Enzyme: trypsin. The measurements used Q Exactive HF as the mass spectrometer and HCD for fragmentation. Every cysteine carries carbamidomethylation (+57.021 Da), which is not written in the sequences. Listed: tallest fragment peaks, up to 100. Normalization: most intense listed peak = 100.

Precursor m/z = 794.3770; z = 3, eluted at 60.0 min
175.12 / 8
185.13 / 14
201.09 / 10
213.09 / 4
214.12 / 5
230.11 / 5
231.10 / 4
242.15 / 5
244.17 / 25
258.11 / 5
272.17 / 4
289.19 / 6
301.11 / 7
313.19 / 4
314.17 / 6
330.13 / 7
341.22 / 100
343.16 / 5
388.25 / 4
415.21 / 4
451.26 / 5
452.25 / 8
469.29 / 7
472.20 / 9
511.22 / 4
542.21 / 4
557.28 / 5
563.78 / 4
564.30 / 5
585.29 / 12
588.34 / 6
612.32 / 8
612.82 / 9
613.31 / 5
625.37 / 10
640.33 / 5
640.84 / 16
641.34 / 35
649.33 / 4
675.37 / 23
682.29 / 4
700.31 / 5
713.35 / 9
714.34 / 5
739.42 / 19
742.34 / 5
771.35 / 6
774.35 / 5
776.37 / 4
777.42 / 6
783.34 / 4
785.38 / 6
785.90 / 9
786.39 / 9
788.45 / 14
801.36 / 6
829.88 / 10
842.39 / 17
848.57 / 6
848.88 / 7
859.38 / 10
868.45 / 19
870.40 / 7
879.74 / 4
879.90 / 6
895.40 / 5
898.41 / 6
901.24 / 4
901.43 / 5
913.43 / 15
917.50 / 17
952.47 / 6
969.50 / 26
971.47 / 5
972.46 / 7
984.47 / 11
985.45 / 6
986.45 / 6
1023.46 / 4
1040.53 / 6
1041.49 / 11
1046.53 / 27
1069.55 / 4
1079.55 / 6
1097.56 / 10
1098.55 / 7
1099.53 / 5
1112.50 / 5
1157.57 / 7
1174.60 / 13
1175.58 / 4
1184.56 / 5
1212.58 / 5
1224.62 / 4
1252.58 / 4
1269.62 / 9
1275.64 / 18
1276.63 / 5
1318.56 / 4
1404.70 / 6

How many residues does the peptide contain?
25 residues in total.

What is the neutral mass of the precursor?
M = (m/z − 1.00728) × 3 = 2380.109 Da.

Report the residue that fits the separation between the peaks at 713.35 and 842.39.
Between the peaks lies a gap of 129.04, matching glutamate (E), for which the residue mass is 129.04.

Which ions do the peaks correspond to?
y2 +PK at 244.17; y3 +P at 341.22; y4 +Q at 469.29; y6 +GV at 625.37; y6++ at 313.19; y7 +N at 739.42; y8 +E at 868.45; y9 +T at 969.50; y10 +A at 1040.53; y11 +G at 1097.56; y12 +D at 1212.58; y13 +G at 1269.62; b3 +AAA at 214.12; b4 +E at 343.16; b5 +E at 472.20; b6 +L at 585.29; b7 +Q at 713.35; b8 +E at 842.39; b9 +A at 913.43; b10 +A at 984.47; b11 +G at 1041.49; y4-H2O at 451.26; y4-NH3 at 452.25; y9-NH3 at 952.47; y11-H2O at 1079.55; y13-NH3 at 1252.58; b9-H2O at 895.40; b11-H2O at 1023.46; AE internal at 201.09; TE-H2O internal at 213.09; GAT internal at 230.11; TE internal at 231.10; LQ internal at 242.15; QE internal at 258.11; ENG internal at 301.11; AEE internal at 330.13

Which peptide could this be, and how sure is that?
AAAEELQEAAGAGDGATENGVQPPK
How sure: 99%

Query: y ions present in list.
y2, y3, y4, y6, y7, y8, y9, y10, y11, y12 and y13.

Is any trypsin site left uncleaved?
None were missed.

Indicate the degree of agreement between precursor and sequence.
The mass error is -2.1 ppm, as the calculated m/z is 794.3787.

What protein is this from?
Ribosome production factor 1 (RPF1, Q9H9Y2), residues 20 to 44.